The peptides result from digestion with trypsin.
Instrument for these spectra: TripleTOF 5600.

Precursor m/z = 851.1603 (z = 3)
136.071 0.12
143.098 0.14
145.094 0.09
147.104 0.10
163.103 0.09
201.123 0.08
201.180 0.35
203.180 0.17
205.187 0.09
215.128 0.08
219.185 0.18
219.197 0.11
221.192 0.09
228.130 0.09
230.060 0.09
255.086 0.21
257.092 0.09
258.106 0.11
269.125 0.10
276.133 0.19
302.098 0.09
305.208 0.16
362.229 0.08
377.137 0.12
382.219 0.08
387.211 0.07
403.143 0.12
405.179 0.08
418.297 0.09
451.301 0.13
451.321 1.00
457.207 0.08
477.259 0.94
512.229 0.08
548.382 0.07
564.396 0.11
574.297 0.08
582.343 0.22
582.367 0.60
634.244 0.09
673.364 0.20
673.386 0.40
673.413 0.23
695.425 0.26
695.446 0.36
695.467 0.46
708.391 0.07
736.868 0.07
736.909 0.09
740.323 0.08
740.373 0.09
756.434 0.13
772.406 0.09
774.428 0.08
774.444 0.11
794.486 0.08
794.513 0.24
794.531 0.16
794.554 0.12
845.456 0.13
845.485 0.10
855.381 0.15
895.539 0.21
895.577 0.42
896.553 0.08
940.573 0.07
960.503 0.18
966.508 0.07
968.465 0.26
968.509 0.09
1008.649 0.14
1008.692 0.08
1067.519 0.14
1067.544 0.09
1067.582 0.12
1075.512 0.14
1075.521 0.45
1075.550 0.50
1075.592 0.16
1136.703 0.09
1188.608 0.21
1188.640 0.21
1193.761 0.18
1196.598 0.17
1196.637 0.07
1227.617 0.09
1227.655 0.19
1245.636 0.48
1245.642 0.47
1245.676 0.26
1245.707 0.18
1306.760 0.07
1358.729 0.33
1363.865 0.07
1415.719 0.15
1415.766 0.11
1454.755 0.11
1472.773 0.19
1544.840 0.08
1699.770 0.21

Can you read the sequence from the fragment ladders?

Precursor at m/z 851.1603 and 3+, hence neutral mass 2550.459 Da.

Take water plus a proton (19.018) as the start and read the y series from the C-terminus:
y1 451.321: +432.303 = K(+304.21)
y2 582.367: +131.046 = M
y3 695.446: +113.079 = L/I
y4 794.513: +99.067 = V
y6 1008.649: +214.136 = perhaps L/I + T (order unknown)
y? 1136.703: +128.054 = perhaps Q, or A + G (order unknown)
Last y -> MH+ (whole peptide): 1414.76 = a gap of unknown composition

Stepping through the b ions from the N-terminus, beginning from a proton (1.007):
b1 362.229: +361.222 = G with the terminal +304.21
b2 477.259: +115.030 = D
b4 673.386: +196.127 = perhaps P + V (order unknown)
b5 774.428: +101.042 = T
b6 845.456: +71.028 = A
b8 1075.521: +230.065 = tentatively D + D
b9 1188.608: +113.087 = L/I
b10 1245.636: +57.028 = G
b11 1358.729: +113.093 = L/I
b? 1472.773: +114.044 = tentatively N, or G + G

The complement of y 1136.703 lies 57.04 from b 1358.729: G
The complement of y 1136.703 lies 57.00 from b 1472.773: G
The complement of y 1008.649 lies 71.05 from b 1472.773: A

Combined: [iTRAQ8plex]-GD<gap 196.127>TA<gap 230.065>LGLGGA<gap 214.136>VLMK[iTRAQ8plex]. These steps give only the mass of each gap. L = Leu or Ile.

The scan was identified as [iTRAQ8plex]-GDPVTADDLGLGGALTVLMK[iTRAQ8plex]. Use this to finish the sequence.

- PV: calculated 196.121, observed 196.127
- DD: calculated 230.054, observed 230.065
- LT: calculated 214.132, observed 214.136
Total: 2550.419 Da calculated, 2550.459 Da from the precursor.

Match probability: 99%
Peak assignments: 451.321 y_1, 582.367 y_2, 695.446 y_3, 794.513 y_4, 1008.649 y_6, 1136.703 y_8, 362.229 b_1, 477.259 b_2, 673.386 b_4, 774.428 b_5, 845.456 b_6, 960.503 b_7, 1075.521 b_8, 1188.608 b_9, 1245.636 b_10, 1358.729 b_11, 1415.719 b_12, 1472.773 b_13, 673.413 y_11-18^2, 756.434 b_5-18, 1227.617 b_10-18, 1454.755 b_13-18, 845.485 p-17^3, 302.098 int ADD